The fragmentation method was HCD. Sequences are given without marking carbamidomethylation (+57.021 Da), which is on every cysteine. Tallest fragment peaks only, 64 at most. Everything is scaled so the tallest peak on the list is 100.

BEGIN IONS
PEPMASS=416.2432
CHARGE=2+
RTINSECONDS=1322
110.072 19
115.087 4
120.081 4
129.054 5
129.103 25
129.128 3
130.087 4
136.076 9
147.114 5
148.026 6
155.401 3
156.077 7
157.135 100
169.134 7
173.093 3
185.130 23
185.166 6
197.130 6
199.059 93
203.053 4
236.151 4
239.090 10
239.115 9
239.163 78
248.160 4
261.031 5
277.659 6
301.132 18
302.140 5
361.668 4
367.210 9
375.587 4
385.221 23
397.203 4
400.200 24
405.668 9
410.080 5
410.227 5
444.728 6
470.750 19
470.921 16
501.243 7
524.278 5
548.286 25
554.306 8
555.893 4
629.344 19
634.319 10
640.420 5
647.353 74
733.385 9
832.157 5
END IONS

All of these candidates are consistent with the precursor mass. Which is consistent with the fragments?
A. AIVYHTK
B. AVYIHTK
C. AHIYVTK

Option A. Matched b and y fragment ions: 6 for A, 3 for B and 2 for C.

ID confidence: 99%
Peak assignments: 157.14 is a(2), 647.35 is y(5), 129.10 is y(1)-H2O, 548.29 is y(4), 400.20 is internal VYH, 185.13 is b(2), 385.22 is y(3), 629.34 is y(5)-H2O, 110.07 is immonium H, 301.13 is internal YH, 136.08 is immonium Y, 239.12 is internal HT, 367.21 is y(3)-H2O, 147.11 is y(1), 248.16 is y(2), 130.09 is y(1)-NH3